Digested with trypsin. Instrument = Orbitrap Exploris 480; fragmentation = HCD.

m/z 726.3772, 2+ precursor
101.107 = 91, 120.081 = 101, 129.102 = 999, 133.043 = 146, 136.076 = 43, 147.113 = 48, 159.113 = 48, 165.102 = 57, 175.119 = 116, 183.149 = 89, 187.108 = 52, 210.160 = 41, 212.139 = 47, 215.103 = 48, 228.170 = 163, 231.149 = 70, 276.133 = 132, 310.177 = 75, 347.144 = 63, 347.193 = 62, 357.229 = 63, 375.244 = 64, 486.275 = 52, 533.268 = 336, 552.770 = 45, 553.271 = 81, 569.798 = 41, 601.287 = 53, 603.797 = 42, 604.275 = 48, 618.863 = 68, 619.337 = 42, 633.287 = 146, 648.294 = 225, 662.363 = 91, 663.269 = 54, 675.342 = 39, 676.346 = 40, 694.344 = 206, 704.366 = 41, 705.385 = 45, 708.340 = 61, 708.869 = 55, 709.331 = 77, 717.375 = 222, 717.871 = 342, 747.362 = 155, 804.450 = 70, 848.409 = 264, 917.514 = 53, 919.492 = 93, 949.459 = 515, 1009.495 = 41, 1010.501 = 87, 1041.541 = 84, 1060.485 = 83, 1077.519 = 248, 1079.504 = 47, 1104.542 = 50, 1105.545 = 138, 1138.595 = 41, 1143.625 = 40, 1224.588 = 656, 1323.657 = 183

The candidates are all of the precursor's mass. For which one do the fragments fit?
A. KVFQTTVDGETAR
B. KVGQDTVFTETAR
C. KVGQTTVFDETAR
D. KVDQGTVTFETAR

Option: A; peptide: KVFQTTVDGETAR. Matched fragment ions of the b and y series: 17 for A, 7 for B, 7 for C and 7 for D.

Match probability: 99%
Peak assignments:
- a1, 101.107
- immonium F, 120.081
- y1, 175.119
- int. VD-CO, 187.108
- b2-H2O, 210.160
- int. VD, 215.103
- b2, 228.170
- int. FQ, 276.133
- b3-H2O, 357.229
- b3, 375.244
- b4-NH3, 486.275
- y5, 533.268
- b10++, 553.271
- b11++, 603.797
- y11-NH3++, 604.275
- y6, 648.294
- b6, 705.385
- precursor-H2O++, 717.375
- precursor-NH3++, 717.871
- y7, 747.362
- b7, 804.450
- y8, 848.409
- b8, 919.492
- y9, 949.459
- y10-NH3, 1060.485
- y10, 1077.519
- b10, 1105.545
- y11, 1224.588
- y12, 1323.657